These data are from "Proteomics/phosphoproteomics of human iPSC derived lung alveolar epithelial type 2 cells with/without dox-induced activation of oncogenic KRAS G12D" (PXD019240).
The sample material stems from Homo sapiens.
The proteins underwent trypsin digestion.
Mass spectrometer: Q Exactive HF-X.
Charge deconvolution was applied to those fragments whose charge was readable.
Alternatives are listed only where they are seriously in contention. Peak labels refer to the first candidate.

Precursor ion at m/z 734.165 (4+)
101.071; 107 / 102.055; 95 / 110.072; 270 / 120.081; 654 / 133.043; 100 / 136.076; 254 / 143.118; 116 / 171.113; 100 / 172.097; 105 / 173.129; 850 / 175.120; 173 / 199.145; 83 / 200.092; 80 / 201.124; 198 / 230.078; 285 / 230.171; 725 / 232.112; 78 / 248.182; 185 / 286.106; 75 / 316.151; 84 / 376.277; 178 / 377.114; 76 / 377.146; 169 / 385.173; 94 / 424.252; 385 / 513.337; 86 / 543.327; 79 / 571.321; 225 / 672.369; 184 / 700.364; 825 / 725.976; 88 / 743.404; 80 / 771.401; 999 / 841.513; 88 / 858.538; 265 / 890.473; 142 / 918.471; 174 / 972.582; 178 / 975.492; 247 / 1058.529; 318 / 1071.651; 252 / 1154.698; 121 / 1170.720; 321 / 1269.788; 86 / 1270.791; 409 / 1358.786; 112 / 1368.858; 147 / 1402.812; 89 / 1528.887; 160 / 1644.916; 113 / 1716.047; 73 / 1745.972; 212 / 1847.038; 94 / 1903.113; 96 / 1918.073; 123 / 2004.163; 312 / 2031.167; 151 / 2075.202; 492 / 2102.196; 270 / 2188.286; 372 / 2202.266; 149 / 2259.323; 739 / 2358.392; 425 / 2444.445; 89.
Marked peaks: y1 at 376.277; y6 at 1154.698; y8 at 1358.786; y9 at 1716.047; b2 at 201.124; b3 at 316.151; b15++ at 890.473; a2 at 173.129; immonium E at 102.055; immonium F at 120.081; immonium Y at 136.076; tag ion at 230.171
Candidate sequences:
1) TVDNFVALATGEK(tmt)GFGYK(tmt)NSK(tmt)	85%
Backbone bonds with an ion: 6 of 20
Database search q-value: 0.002
Protein: Peptidyl-prolyl cis-trans isomerase B (PPIB, P23284)
Organism: Homo sapiens
Neutral mass: 2932.631 Da
Order not fixed by the main ion series: T1-V2, N4-E12, G14-F15, G16-S20